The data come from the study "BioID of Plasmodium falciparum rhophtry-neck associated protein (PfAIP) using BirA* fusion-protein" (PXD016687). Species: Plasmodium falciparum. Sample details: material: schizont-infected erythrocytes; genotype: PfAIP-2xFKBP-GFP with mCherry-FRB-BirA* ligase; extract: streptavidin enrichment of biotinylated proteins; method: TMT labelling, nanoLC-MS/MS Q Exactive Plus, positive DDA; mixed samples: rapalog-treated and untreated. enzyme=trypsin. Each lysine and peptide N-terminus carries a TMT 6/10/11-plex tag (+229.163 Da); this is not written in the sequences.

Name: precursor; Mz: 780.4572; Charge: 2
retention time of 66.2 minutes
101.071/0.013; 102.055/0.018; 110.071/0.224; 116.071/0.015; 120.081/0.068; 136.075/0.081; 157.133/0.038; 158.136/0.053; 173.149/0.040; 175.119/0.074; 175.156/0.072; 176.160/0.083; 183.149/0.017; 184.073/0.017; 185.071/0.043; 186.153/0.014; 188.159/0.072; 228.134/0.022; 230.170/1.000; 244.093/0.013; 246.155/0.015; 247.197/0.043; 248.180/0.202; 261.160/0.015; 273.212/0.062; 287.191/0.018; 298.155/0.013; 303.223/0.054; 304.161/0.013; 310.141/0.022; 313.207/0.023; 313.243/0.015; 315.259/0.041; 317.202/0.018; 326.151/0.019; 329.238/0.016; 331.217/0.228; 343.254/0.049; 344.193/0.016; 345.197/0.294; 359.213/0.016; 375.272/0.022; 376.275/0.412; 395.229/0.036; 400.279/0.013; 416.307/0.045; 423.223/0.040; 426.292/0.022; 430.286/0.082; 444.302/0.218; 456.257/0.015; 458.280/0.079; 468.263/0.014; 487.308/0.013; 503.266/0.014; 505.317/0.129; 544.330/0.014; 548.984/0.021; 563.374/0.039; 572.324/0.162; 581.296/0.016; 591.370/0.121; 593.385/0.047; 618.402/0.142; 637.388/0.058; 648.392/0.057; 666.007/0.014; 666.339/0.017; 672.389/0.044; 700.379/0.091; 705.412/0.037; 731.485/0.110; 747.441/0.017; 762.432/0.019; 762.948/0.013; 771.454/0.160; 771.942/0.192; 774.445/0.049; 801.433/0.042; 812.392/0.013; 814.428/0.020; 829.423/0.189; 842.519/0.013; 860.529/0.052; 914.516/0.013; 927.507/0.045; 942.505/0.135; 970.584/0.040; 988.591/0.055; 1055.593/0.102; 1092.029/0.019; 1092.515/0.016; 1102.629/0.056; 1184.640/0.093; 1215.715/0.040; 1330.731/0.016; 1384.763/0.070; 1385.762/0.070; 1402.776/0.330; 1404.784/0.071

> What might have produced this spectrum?
DINQEIIEK, 99%

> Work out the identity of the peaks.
{"Q immonium": 101.071, "E immonium": 102.055, "tag ion": 230.170, "a1": 317.202, "b1": 345.197, "y1": 376.275, "a2": 430.286, "b2": 458.280, "y2-H2O": 487.308, "y2": 505.317, "a3": 544.330, "b3": 572.324, "y3": 618.402, "a4": 672.389, "b4": 700.379, "y4": 731.485, "precursor-H2O(2+)": 771.454, "precursor-NH3(2+)": 771.942, "a5": 801.433, "b5-NH3": 812.392, "b5": 829.423, "y5-H2O": 842.519, "y5": 860.529, "a6": 914.516, "b6": 942.505, "y6-H2O": 970.584, "y6": 988.591, "b7": 1055.593, "y7": 1102.629, "b8": 1184.640, "y8": 1215.715}

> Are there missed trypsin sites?
None.

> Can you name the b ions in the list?
b1, b2, b3, b4, b5, b6, b7 and b8.

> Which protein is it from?
Reticulocyte-binding protein homolog 2a (RH2a, Q8IDX6), residues 1096 to 1104; the same sequence is also encoded elsewhere (other genes: 1).

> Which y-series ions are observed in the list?
y1, y2, y3, y4, y5, y6, y7 and y8.